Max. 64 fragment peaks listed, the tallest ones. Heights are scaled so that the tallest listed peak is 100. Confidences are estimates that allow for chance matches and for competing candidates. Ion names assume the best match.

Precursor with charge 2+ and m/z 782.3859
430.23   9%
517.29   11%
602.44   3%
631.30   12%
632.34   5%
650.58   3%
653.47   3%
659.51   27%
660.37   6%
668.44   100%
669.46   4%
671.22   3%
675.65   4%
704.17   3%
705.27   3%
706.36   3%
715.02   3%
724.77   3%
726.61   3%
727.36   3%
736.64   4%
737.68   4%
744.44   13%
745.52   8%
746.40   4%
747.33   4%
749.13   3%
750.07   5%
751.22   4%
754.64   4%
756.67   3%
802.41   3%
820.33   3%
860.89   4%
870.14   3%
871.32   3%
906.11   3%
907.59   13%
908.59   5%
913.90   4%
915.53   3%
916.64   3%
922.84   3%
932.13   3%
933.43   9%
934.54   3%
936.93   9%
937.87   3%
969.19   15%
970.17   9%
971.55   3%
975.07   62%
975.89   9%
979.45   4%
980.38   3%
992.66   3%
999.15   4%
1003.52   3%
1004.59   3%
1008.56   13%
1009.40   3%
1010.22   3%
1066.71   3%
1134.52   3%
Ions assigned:
* 668.44 = y(12)^2
* 659.51 = y(12)-H2O^2
* 744.44 = y(7)
* 1008.56 = y(9)
* 907.59 = y(8)
* 631.30 = y(6)
* 517.29 = y(5)
* 430.23 = y(4)
* 933.43 = b(8)
* 745.52 = y(7) 13C
* 908.59 = y(8) 13C
* 632.34 = y(6) 13C
* 934.54 = b(8) 13C
* 727.36 = y(7)-NH3
* 1134.52 = b(10)
* 802.41 = b(7)-H2O
* 1009.40 = y(9) 13C
* 820.33 = b(7)
* 915.53 = b(8)-H2O
Plausible peptides:
#1 DLPTETYLNSPASR - very strong
Molecular formula: C67H106N18O25
Precursor error: -0.3 ppm
Bonds covered: 7 of 13
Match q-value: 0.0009

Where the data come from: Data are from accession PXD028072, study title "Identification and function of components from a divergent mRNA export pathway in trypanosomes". The sample was obtained from Trypanosoma cruzi Dm28c. Protease for the digest: trypsin. The instrument used was LTQ Orbitrap XL ETD. MS2 resolution: low (0.5 m/z tolerance).